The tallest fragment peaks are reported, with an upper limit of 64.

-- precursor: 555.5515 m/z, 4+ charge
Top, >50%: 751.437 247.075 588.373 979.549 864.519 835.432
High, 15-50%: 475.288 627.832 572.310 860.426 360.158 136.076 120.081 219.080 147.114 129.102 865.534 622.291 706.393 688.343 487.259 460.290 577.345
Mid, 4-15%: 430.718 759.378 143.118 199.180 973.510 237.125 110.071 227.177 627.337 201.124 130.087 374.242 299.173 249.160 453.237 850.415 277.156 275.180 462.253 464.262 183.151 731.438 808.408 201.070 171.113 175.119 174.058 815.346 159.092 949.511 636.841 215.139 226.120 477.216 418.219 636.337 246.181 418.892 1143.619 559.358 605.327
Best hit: IVHNIEEIQGLITAHEQFK
Certainty: firm
Mods: none; Calculated mass: 2218.1746 Da; Mass error: +1.0 ppm; Explained intensity: 35%; Backbone bonds with an ion: 11 of 18; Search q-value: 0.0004; Neutral mass: 2218.177 Da; Order not shown by the fragments: I1-N4, G10-L11, H15-F18
Fragment ions: imm(H) at 110.071; imm(F) at 120.081; y1-H2O at 129.102; y1-NH3 at 130.087; y1 at 147.114; y2-NH3 at 277.156; int(IQG) at 299.173; b7++ at 418.219; y7++ at 430.718; y12+++ at 462.253; b4 at 464.262; y8++ at 487.259; y10++ at 572.310; b5 at 577.345; y11-H2O++ at 627.337; y11-NH3++ at 627.832; y11++ at 636.337; y11++ M+1 at 636.841; y5 at 688.343; b6 at 706.393; y6 at 759.378; b7 at 835.432; y7 at 860.426; y8 at 973.510; y10 at 1143.619

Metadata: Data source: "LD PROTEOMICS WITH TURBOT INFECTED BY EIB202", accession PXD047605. The sample was sourced from Scophthalmus maximus. Conditions of this sample: material: liver lipid droplets; time: 48 hours post-injection; treatment: PBS injection (control). Proteins were subjected to digestion with trypsin. Instrument: Q Exactive HF, HCD.